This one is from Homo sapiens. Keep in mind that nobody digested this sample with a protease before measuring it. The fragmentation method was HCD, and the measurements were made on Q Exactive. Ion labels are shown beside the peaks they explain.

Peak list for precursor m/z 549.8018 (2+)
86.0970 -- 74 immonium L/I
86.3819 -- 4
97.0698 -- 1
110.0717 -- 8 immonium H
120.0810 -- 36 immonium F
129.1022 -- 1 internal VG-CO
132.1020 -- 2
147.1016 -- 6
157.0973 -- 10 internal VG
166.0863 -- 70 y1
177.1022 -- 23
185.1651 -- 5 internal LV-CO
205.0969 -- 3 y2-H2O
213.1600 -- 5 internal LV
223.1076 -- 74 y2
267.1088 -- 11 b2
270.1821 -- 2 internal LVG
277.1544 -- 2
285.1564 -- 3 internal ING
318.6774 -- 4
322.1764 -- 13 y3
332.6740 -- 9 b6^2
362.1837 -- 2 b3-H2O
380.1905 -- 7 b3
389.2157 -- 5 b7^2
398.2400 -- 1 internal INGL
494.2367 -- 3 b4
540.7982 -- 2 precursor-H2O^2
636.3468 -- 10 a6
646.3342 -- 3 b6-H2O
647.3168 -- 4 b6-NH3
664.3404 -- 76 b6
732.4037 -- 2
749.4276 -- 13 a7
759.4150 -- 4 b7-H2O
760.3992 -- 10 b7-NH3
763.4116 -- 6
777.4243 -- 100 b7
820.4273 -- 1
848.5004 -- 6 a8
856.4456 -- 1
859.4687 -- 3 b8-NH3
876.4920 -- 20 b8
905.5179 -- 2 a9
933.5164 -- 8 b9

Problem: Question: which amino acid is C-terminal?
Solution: Phenylalanine, written F.

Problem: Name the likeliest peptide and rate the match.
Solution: HEINGLLVGF [0.99]

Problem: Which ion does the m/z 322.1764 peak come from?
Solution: You are looking at y3 at m/z 322.1764, which corresponds to the last 3 residues (VGF), charge 1+.

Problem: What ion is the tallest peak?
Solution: m/z 777.4243, ion b7, the first 7 residues (HEINGLL), charge 1+.

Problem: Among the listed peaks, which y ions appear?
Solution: y1, y2 and y3.

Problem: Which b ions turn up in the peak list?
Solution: b2, b3, b4, b6, b7, b8 and b9.